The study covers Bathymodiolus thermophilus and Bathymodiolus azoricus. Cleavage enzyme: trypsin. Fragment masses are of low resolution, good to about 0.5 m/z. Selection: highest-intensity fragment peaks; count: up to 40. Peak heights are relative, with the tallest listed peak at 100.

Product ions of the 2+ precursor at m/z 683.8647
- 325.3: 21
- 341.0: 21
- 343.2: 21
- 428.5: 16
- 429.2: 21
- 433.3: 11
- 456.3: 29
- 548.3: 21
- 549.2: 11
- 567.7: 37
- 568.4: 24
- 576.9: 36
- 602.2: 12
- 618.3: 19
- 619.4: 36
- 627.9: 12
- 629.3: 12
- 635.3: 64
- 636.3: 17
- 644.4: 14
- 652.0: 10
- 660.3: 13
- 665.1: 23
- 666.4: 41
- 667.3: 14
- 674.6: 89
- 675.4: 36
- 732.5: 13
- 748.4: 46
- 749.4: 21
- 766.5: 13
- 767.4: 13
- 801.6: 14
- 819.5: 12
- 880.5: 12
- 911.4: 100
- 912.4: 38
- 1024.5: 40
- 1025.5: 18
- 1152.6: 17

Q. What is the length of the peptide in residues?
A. It has 12 residues.

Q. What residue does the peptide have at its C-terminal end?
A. Lysine (K)

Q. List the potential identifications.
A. {"ITQIYISDTNAK": 0.99}

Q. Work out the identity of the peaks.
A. [(325.3, "b3-H2O"), (343.2, "b3"), (433.3, "y4"), (456.3, "b4"), (548.3, "y5"), (576.9, "y10++"), (618.3, "y6-NH3 or y11-H2O++"), (619.4, "b5"), (635.3, "y6"), (636.3, "y6 isotope"), (674.6, "parent-H2O++"), (732.5, "b6"), (748.4, "y7"), (749.4, "y7 isotope"), (819.5, "b7"), (911.4, "y8"), (912.4, "y8 isotope"), (1024.5, "y9"), (1025.5, "y9 isotope"), (1152.6, "y10")]

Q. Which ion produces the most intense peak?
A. m/z 911.4 is assigned as y8, that is, the last 8 residues (YISDTNAK), charge 1+.

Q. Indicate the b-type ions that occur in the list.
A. b3, b4, b5, b6 and b7.

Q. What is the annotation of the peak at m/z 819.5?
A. m/z 819.5: b7, the first 7 residues (ITQIYIS), charge 1+.